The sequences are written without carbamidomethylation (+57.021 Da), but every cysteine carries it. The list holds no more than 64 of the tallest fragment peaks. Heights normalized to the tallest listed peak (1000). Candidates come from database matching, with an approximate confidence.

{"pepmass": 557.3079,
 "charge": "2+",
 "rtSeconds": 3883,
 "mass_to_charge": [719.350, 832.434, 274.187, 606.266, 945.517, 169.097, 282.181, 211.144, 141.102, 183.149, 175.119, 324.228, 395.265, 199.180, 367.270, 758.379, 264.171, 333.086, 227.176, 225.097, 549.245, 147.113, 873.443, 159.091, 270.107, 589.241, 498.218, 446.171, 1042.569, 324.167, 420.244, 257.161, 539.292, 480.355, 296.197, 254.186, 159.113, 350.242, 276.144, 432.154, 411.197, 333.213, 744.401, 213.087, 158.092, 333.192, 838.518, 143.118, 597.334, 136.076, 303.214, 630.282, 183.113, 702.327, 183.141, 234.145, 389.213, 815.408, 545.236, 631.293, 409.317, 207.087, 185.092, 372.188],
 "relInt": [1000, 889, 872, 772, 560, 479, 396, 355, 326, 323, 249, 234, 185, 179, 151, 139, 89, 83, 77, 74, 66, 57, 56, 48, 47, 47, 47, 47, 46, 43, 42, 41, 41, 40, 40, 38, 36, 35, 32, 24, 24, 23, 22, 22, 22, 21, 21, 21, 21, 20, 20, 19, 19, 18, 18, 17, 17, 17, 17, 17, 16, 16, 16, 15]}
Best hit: APLLLGCDVR
Certainty: moderate
Could also be: APLIIGCDVR (very weak)
Neutral mass: 1112.601 Da
Peak assignments, assuming the first: 175.12: y(1)+, 274.19: y(2)+, 389.21: y(3)+, 549.25: y(4)+, 606.27: y(5)+, 719.35: y(6)+, 832.43: y(7)+, 945.52: y(8)+, 1042.57: y(9)+, 169.10: b(2)+, 282.18: b(3)+, 395.27: b(4)+, 158.09: y(1)-NH3+, 257.16: y(2)-NH3+, 372.19: y(3)-NH3+, 589.24: y(5)-NH3+, 702.33: y(6)-NH3+, 815.41: y(7)-NH3+, 264.17: b(3)-H2O+, 141.10: a(2)+, 254.19: a(3)+, 367.27: a(4)+, 183.15: internal-PL-CO, 199.18: internal-LL-CO, 211.14: internal-PL, 227.18: internal-LL, 324.23: internal-PLL, 333.09: internal-GCD, 432.15: internal-GCDV, 446.17: internal-LGCD

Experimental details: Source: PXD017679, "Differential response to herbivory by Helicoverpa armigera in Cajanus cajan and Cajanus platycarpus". Organism of origin: Cajanus cajan. Sample conditions: material: leaf. Cleavage enzyme: trypsin. Spectra were acquired on Q Exactive HF.